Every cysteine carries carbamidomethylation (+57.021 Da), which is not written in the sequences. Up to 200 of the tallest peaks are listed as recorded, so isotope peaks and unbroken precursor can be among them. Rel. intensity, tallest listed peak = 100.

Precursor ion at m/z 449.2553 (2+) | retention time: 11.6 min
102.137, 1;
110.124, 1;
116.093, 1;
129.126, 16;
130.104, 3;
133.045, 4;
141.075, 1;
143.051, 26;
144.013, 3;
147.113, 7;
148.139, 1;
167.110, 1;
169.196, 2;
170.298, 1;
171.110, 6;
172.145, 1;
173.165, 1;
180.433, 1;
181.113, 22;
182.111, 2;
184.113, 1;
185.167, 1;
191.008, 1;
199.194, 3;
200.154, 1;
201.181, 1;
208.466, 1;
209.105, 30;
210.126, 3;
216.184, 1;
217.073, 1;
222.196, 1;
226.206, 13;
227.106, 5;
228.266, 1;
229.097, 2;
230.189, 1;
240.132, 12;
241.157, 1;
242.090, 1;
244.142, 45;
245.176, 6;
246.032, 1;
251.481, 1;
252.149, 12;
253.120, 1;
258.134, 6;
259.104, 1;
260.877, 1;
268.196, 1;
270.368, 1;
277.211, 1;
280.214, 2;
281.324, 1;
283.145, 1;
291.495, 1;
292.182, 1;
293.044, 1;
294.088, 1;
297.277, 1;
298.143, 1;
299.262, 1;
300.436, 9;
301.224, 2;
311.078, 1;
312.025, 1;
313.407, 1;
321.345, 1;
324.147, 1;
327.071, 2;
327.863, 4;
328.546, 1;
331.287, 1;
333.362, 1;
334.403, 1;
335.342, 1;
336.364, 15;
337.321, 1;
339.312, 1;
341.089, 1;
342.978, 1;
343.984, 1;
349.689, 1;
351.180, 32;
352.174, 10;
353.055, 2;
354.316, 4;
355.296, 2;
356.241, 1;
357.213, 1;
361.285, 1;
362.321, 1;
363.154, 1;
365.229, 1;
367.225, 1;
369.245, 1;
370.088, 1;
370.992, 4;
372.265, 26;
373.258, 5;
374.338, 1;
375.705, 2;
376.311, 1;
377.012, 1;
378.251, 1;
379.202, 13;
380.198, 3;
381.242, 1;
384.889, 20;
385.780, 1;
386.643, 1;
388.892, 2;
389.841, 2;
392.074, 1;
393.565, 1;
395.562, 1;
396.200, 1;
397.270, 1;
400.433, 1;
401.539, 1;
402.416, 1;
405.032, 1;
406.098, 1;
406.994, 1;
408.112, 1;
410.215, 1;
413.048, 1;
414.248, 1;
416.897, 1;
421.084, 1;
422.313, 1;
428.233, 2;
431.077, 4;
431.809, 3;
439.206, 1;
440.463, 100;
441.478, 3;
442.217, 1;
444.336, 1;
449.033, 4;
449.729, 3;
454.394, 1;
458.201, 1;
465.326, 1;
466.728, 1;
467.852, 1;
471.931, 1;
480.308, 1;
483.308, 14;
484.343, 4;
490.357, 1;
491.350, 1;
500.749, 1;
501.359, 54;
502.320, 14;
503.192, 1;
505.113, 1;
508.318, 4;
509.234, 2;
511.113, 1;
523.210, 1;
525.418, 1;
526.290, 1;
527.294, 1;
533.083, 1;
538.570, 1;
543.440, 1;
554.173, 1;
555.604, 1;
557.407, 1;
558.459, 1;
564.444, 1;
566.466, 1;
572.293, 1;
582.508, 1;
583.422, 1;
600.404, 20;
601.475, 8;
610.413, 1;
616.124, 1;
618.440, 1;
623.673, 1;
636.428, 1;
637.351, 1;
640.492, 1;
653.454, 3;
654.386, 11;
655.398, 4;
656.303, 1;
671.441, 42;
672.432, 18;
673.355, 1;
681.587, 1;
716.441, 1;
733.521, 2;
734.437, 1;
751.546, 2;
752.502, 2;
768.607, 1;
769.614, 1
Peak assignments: y1 147.113; y3 372.265; b2 227.106; b3 298.143; y6-17 654.386; b4-18 379.202
Leading candidate: EPAVEKPK, 75% or something else, 25%

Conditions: Conditions of this sample: run type: standard. Which fragmentation method? HCD. Origin: chemical peptide synthesis.